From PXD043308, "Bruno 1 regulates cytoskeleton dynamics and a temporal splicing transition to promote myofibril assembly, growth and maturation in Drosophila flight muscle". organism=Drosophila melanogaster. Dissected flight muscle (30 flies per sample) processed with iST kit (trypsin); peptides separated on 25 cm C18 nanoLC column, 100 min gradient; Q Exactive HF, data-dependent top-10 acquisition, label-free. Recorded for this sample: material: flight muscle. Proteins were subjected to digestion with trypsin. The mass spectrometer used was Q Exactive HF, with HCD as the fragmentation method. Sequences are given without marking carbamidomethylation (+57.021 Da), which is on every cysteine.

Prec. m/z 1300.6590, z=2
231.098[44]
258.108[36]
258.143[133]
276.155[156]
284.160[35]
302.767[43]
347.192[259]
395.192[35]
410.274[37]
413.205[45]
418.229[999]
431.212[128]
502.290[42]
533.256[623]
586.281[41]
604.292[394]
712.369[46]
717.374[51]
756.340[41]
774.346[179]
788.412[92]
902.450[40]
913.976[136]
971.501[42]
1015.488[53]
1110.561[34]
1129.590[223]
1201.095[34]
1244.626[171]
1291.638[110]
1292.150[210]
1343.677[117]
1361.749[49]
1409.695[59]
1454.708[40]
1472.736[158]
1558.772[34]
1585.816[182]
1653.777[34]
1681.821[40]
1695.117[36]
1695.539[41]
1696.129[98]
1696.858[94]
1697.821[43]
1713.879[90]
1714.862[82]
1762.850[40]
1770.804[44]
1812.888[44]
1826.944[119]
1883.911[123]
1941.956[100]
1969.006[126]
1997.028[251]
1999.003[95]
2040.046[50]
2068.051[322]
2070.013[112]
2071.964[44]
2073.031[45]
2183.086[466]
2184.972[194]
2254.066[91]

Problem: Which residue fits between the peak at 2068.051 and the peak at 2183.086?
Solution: The spacing comes out at 115.035. That corresponds to asparagine (N) with deamidation, residue mass 115.027.

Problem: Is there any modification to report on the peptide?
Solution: Yes. Present: deamidation on N20.

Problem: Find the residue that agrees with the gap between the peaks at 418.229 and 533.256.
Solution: Gap: 115.027 | Match: asparagine (N) with deamidation | Residue mass: 115.027

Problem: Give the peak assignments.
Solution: 276.155 is y2, 347.192 is y3, 418.229 is y4, 533.256 is y5, 604.292 is y6, 717.374 is y7, 788.412 is y8, 902.450 is y9, 1129.590 is y11, 1244.626 is y12, 1343.677 is y13, 1472.736 is y14, 1585.816 is y15, 1713.879 is y16, 1826.944 is y17, 913.976 is y17 2+, 1941.956 is y18, 971.501 is y18 2+, 431.212 is b4, 774.346 is b7, 1015.488 is b9, 1812.888 is b16, 1883.911 is b17, 1997.028 is b18, 2068.051 is b19, 2183.086 is b20, 258.143 is y2-H2O, 586.281 is y6-H2O, 1696.858 is y16-NH3, 284.160 is b3-H2O, 413.205 is b4-H2O, 756.340 is b7-H2O, 1110.561 is b10-H2O, 1454.708 is b13-NH3, 1681.821 is b15-NH3, 1969.006 is a18, 2040.046 is a19, 1291.638 is p-H2O 2+, 1292.150 is p-NH3 2+, 231.098 is int(TE), 258.108 is int(AN[Deamidated]A)

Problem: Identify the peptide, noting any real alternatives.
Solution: LSTEVEDLQLEVDRANAIAN[Deamidated]AAEK
Posterior probability: 0.99

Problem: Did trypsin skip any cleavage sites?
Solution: The peptide has 1, after R14.

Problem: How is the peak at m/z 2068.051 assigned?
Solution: Identity of m/z 2068.051: b19 - the first 19 residues (LSTEVEDLQLEVDRANAIA), charge 1+.

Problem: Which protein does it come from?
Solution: Myosin heavy chain, muscle (Mhc, P05661), residues 1420 to 1443; it is shared, with other genes numbering 1.

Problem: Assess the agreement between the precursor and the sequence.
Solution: From the calculated m/z, 1300.6561, an error of +2.2 ppm follows.